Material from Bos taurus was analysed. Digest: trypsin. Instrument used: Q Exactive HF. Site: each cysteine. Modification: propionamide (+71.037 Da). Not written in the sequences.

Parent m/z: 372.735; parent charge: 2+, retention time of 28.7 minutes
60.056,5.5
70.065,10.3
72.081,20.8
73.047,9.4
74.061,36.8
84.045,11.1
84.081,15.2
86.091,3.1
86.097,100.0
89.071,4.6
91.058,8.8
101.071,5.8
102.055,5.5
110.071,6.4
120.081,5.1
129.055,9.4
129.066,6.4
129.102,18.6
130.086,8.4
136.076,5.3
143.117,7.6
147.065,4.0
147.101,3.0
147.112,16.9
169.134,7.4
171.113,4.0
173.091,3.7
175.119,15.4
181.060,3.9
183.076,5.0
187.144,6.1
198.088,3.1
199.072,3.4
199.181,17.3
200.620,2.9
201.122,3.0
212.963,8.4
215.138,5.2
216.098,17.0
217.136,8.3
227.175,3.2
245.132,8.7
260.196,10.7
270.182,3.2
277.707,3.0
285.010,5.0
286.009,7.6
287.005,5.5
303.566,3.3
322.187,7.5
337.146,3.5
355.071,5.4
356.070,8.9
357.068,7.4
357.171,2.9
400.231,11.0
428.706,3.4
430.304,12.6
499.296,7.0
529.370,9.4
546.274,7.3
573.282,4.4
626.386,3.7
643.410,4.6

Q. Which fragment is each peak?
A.
immonium V	72.08
a1	74.06
immonium K-NH3	84.08
immonium L/I	86.10
y1-H2O	129.10
y1-NH3	130.09
internal GI-CO	143.12
y1	147.11
internal GI	171.11
b2-H2O	198.09
b2-NH3	199.07
internal IL-CO	199.18
b2	216.10
internal IL	227.18
y2	260.20
internal VGI	270.18
y4	430.30
y5	529.37
y6-NH3	626.39
y6	643.41

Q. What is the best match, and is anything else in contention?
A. {"TNVGILK": "high"}

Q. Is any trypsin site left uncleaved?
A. Zero.

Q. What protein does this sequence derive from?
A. Desmoglein-1 (DSG1, Q02413, Homo sapiens), residues 326 to 332.

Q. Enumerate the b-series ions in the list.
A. b2.